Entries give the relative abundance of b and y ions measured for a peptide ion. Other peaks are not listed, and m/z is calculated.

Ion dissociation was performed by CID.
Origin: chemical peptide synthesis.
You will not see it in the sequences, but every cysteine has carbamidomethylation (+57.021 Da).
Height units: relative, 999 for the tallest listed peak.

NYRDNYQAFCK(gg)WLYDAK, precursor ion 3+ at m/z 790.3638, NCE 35
278.114; 20 (b2)
305.166; 10 (y5^2)
332.146; 20 (b5^2)
333.177; 240 (y3)
398.205; 10 (y6^2)
413.678; 70 (b6^2)
434.215; 70 (b3)
477.707; 60 (b7^2)
496.240; 689 (y4)
513.225; 100 (b8^2)
519.274; 70 (y7^2)
549.242; 160 (b4)
586.760; 80 (b9^2)
599.290; 250 (y8^2)
609.324; 400 (y5)
663.284; 220 (b5)
666.775; 60 (b10^2)
672.824; 669 (y9^2)
708.342; 240 (y10^2)
772.372; 440 (y11^2)
795.404; 190 (y6)
826.348; 300 (b6)
853.903; 60 (y12^2)
880.884; 170 (b12^2)
910.925; 130 (y13^2)
937.426; 470 (b13^2)
954.406; 569 (b7)
968.438; 70 (y14^2)
1018.957; 400 (b14^2)
1025.443; 849 (b8)
1037.542; 360 (y7)
1046.489; 110 (y15^2)
1076.471; 999 (b15^2)
1111.989; 190 (b16^2)
1172.512; 529 (b9)
1197.572; 360 (y8)
1332.543; 190 (b10)
1344.641; 170 (y9)
1415.678; 120 (y10)
1574.681; 20 (b11)

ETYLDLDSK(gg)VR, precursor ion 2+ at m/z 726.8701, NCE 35
274.187; 120 (y2)
394.161; 90 (b3)
473.751; 20 (y7^2)
507.245; 60 (b4)
516.325; 150 (y3)
530.293; 90 (y8^2)
603.357; 529 (y4)
611.825; 450 (y9^2)
622.272; 100 (b5)
662.349; 60 (y10^2)
718.384; 999 (y5)
735.356; 30 (b6)
831.468; 460 (y6)
850.383; 100 (b7)
937.415; 50 (b8)
946.495; 829 (y7)
1059.579; 210 (y8)
1179.553; 60 (b9)
1222.643; 50 (y9)
1278.621; 90 (b10)

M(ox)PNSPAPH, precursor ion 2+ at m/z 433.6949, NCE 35
156.077; 320 (y1)
211.113; 150 (y4^2)
245.095; 649 (b2)
253.130; 999 (y2)
254.629; 40 (y5^2)
311.651; 40 (y6^2)
324.167; 270 (y3)
359.138; 310 (b3)
360.177; 70 (y7^2)
421.219; 829 (y4)
446.170; 170 (b4)
508.251; 609 (y5)
614.260; 480 (b6)
622.294; 729 (y6)
711.313; 240 (b7)
719.347; 310 (y7)

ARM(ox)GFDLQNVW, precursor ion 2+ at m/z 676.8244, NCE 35
205.097; 20 (y1)
304.166; 20 (y2)
418.208; 10 (y3)
525.245; 160 (b9^2)
546.267; 20 (y4)
574.779; 999 (b10^2)
579.271; 20 (b5)
659.351; 40 (y5)
694.298; 40 (b6)
807.382; 50 (b7)
935.440; 80 (b8)
1049.483; 50 (b9)
1148.552; 90 (b10)

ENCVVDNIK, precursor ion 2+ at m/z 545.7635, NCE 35
244.093; 90 (b2)
245.137; 20 (y4^2)
260.197; 50 (y2)
344.205; 20 (y6^2)
374.240; 130 (y3)
404.123; 50 (b3)
424.221; 140 (y7^2)
481.242; 70 (y8^2)
489.267; 999 (y4)
503.192; 70 (b4)
588.335; 839 (y5)
602.260; 80 (b5)
687.404; 250 (y6)
717.287; 100 (b6)
831.330; 30 (b7)
847.434; 130 (y7)
944.414; 30 (b8)
961.477; 10 (y8)

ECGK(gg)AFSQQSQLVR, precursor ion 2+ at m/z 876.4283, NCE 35
274.187; 80 (y2)
290.081; 10 (b2)
387.271; 190 (y3)
515.330; 150 (y4)
589.240; 50 (b4)
602.362; 420 (y5)
660.277; 80 (b5)
703.381; 40 (y11^2)
730.421; 380 (y6)
731.892; 390 (y12^2)
789.372; 260 (b13^2)
807.345; 170 (b6)
811.907; 110 (y13^2)
858.479; 749 (y7)
894.377; 30 (b7)
945.511; 999 (y8)
1022.436; 60 (b8)
1092.580; 719 (y9)
1150.495; 80 (b9)
1163.617; 719 (y10)
1237.527; 30 (b10)
1365.585; 50 (b11)
1405.755; 10 (y11)
1462.776; 30 (y12)
1478.669; 40 (b12)
1577.738; 130 (b13)

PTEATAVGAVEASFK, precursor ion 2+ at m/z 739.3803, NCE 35
294.181; 20 (y2)
328.150; 50 (b3)
381.213; 50 (y3)
399.187; 110 (b4)
452.250; 70 (y4)
454.248; 30 (y9^2)
500.235; 60 (b5)
571.272; 170 (b6)
581.293; 110 (y5)
640.330; 20 (y13^2)
670.341; 230 (b7)
680.361; 130 (y6)
690.854; 30 (y14^2)
727.362; 50 (b8)
751.398; 140 (y7)
798.399; 50 (b9)
808.420; 999 (y8)
897.468; 50 (b10)
907.488; 529 (y9)
978.525; 300 (y10)
1026.510; 50 (b11)
1079.573; 270 (y11)
1097.547; 30 (b12)
1150.610; 110 (y12)
1184.579; 20 (b13)
1279.653; 120 (y13)
1331.648; 20 (b14)
1380.701; 20 (y14)

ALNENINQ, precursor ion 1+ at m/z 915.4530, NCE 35
299.171; 20 (b3)
374.203; 20 (y3)
428.214; 40 (b4)
488.246; 70 (y4)
542.257; 170 (b5)
617.289; 40 (y5)
655.341; 999 (b6)
731.332; 150 (y6)
769.384; 370 (b7)

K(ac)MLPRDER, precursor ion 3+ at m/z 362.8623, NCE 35
175.119; 60 (y1)
288.148; 20 (y4^2)
302.153; 160 (b2)
304.162; 519 (y2)
334.699; 30 (b5^2)
336.675; 390 (y5^2)
392.213; 320 (b6^2)
393.217; 999 (y6^2)
415.237; 90 (b3)
419.188; 30 (y3)
456.734; 20 (b7^2)
458.737; 709 (y7^2)

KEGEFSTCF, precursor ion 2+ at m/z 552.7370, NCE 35
166.086; 220 (y1)
222.608; 10 (b4^2)
258.145; 40 (b2)
315.166; 20 (b3)
326.117; 539 (y2)
390.182; 110 (b7^2)
427.165; 250 (y3)
444.209; 370 (b4)
470.197; 240 (b8^2)
514.197; 340 (y4)
591.277; 549 (b5)
661.265; 360 (y5)
678.309; 340 (b6)
779.357; 579 (b7)
790.308; 20 (y6)
847.329; 80 (y7)
939.388; 999 (b8)
976.372; 10 (y8)

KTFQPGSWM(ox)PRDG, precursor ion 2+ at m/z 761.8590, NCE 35
444.220; 160 (y4)
505.277; 60 (b4)
509.724; 60 (y9^2)
591.255; 60 (y5)
666.830; 20 (b11^2)
697.812; 40 (y12^2)
724.343; 180 (b12^2)
746.383; 20 (b7)
777.335; 40 (y6)
864.367; 40 (y7)
921.388; 40 (y8)
932.462; 40 (b8)
1018.441; 999 (y9)
1079.498; 60 (b9)
1146.500; 80 (y10)
1293.568; 100 (y11)
1394.616; 80 (y12)

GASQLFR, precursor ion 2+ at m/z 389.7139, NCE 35
129.066; 80 (b2)
175.119; 120 (y1)
216.098; 130 (b3)
282.169; 20 (y4^2)
322.187; 450 (y2)
325.685; 999 (y5^2)
344.156; 80 (b4)
361.203; 30 (y6^2)
435.271; 340 (y3)
457.241; 300 (b5)
563.330; 150 (y4)
604.309; 110 (b6)
650.362; 360 (y5)

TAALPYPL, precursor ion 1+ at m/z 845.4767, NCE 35
357.213; 40 (b4)
392.218; 20 (y3)
454.266; 30 (b5)
489.271; 999 (y4)
602.355; 110 (y5)
617.329; 579 (b6)
673.392; 60 (y6)
714.382; 60 (b7)

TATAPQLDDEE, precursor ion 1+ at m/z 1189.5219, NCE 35
570.288; 20 (b6)
620.241; 20 (y5)
683.372; 30 (b7)
798.399; 40 (b8)
845.352; 999 (y7)
913.426; 60 (b9)
916.389; 210 (y8)
1017.437; 150 (y9)
1042.469; 130 (b10)